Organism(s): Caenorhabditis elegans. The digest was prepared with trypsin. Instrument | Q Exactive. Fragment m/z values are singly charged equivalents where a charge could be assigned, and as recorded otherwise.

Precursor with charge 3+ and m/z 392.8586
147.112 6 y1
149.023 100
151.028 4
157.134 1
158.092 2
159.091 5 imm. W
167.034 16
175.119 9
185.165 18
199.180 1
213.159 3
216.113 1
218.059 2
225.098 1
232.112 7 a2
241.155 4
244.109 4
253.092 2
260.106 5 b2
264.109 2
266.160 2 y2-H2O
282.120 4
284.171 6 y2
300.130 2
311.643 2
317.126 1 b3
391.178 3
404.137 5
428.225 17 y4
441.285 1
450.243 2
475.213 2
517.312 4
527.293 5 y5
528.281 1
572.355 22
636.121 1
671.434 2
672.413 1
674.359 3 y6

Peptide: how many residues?
10 amino acid residues.

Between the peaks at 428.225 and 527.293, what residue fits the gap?
With a residue mass of 99.068, valine (V) matches the gap of 99.068.

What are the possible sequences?
1) VC(cam)GWFVGSHK (99%)

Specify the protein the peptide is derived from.
DUF1080 domain-containing protein (pqn-52, G4SL51), residues 119 to 128.

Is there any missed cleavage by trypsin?
No missed cleavages.

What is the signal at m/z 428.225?
m/z 428.225 = y4; the last 4 residues (GSHK), charge 1+.